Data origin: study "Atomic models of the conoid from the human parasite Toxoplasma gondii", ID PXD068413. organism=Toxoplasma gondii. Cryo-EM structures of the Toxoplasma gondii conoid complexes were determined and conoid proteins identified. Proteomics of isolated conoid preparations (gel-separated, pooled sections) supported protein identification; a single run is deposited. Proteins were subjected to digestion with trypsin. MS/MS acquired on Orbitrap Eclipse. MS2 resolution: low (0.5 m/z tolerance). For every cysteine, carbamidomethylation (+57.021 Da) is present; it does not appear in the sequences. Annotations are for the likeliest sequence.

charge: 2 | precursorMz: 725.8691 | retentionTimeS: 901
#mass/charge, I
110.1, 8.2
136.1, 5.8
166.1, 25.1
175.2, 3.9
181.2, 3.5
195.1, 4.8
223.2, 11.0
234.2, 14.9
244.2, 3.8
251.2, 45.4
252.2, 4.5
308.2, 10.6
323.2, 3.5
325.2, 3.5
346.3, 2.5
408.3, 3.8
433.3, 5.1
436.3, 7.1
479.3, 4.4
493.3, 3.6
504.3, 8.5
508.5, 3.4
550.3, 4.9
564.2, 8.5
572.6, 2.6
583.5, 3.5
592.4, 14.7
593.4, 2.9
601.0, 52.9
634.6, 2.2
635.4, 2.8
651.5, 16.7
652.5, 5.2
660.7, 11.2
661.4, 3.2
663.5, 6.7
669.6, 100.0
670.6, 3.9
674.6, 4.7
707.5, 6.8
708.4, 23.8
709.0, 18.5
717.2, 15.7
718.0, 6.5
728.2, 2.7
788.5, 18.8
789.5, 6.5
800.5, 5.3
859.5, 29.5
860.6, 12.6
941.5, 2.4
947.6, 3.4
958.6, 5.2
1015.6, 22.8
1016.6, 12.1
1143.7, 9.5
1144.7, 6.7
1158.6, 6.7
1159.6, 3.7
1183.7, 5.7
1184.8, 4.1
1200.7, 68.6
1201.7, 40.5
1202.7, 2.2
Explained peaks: H immonium 110.1, y1 175.2, a2 223.2, b2-NH3 234.2, b2 251.2, b3 308.2, y3 346.3, a4 408.3, y4 433.3, b4 436.3, b5 493.3, y5 504.3, y10²⁺ 508.5, b6 592.4, b6 13C 593.4, y12²⁺ 601.0, a7 635.4, y6 651.5, y6 13C 652.5, b7 663.5, y13²⁺ 669.6, precursor-H2O²⁺ 717.2, y7 788.5, y7 13C 789.5, b8 800.5, y8 859.5, y8 13C 860.6, y9-NH3 941.5, b9 947.6, y9 958.6, y10 1015.6, y10 13C 1016.6, y11 1143.7, y12-NH3 1183.7, y12-NH3 13C 1184.8, y12 1200.7, y12 13C 1201.7
Putative peptide: IHGQGVAHFASGNR, 0.99
PTMs: none; Molecular formula: C62H95N23O18; Theoretical neutral mass: 1449.7225 Da; Explained intensity: 77%; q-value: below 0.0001; Protein's organism: Toxoplasma gondii; Neutral mass: 1449.724 Da; Residues the ladder does not order: G12-N13